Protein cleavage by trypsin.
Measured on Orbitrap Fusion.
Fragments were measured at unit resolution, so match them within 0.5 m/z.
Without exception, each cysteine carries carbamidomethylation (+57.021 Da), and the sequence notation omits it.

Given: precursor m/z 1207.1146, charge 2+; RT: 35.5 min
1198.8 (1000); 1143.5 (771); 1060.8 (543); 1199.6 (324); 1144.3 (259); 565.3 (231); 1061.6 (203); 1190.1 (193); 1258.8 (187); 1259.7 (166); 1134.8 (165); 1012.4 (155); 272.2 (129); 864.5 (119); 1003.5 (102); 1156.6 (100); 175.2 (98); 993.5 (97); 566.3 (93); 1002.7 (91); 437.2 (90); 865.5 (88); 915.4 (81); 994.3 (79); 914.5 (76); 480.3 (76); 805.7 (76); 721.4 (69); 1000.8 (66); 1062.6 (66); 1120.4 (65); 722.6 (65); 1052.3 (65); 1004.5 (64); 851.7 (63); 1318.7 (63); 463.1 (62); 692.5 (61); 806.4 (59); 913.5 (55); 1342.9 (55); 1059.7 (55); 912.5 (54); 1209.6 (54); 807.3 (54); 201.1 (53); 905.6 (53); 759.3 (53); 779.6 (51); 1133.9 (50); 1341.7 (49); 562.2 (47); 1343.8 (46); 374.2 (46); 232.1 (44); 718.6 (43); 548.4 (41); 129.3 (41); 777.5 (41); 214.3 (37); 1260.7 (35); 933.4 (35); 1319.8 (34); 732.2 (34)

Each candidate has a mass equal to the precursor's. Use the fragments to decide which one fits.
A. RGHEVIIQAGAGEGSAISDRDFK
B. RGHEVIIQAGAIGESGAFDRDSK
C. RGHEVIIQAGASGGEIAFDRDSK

RGHEVIIQAGAGEGSAISDRDFK, option A. Ion matches (b and y): 14 for A, 9 for B and 10 for C.

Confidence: 0.99
Annotated peaks: 214.3 b2, 463.1 b4-NH3, 480.3 b4, 548.4 y4-NH3, 562.2 b5-NH3, 565.3 y4, 566.3 y4 M+1, 692.5 b6, 777.5 a7, 805.7 b7, 905.6 a8, 915.4 b8-H2O, 1060.8 b21 2+, 1318.7 b13, 1319.8 b13 M+1